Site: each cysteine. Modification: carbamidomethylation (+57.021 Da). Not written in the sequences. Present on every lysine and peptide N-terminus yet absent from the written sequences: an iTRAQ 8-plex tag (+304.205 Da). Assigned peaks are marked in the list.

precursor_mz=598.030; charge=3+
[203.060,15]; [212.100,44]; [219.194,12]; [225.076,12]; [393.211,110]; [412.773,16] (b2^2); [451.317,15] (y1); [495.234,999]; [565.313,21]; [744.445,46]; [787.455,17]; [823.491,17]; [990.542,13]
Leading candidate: KSPSFWK
Confidence: 0.90
Mods: only the fixed ones
Share of listed intensity explained: 2%
Bond coverage: 2 of 6
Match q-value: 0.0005
Protein match: Uncharacterized protein (PTTT1_LOCUS33242, A0A8J9T7E9)
Protein positions: 105-111
Order taken from the database: K1-S2, P3-W6

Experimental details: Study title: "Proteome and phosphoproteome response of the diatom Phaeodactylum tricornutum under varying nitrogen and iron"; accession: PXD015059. Species: Phaeodactylum tricornutum. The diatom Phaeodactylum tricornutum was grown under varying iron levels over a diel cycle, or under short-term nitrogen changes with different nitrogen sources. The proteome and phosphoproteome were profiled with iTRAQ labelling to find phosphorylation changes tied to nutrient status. Enzymatic digestion was performed using trypsin. Acquired on LTQ Orbitrap Velos.